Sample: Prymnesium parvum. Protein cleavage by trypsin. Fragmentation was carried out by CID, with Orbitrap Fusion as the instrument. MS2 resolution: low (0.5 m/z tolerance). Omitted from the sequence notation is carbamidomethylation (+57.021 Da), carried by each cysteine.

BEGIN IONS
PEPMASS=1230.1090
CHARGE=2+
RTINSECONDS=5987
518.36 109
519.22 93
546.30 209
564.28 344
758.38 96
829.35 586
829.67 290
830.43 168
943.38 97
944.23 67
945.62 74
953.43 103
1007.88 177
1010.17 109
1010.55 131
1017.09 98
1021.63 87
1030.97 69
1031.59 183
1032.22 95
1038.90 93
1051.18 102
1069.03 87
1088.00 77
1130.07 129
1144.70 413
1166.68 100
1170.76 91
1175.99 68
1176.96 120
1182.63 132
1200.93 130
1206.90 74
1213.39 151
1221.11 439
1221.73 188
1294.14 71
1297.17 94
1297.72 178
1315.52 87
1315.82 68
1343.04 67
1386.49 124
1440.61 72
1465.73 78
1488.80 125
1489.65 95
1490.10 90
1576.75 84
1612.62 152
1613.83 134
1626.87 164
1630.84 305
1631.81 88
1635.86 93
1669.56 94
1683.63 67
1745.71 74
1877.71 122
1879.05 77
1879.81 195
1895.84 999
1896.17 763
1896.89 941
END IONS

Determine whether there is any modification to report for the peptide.
No.

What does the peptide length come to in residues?
21 amino acid residues.

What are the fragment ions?
y6 (758.38); y7 +A (829.35); y10 +SID (1144.70); y13 +TQD (1488.80); y14 +F (1635.86); y16 +PY (1895.84); y17^2 +H (1017.09); y19^2 +LL (1130.07); b5 (564.28); b11 (1315.52); b14 +SID (1630.84); y16-NH3 (1879.05); b5-H2O (546.30); b8-H2O (953.43); b10-H2O (1182.63); b11-H2O (1297.72); b15-H2O (1683.63); prec-H2O^2 (1221.11); y13+i (1489.65); b14+i (1631.81)

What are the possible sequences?
1. EALLHPYFTQDSIDAVNELQR (0.99)

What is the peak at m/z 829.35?
m/z 829.35, ion y7, the last 7 residues (AVNELQR), charge 1+.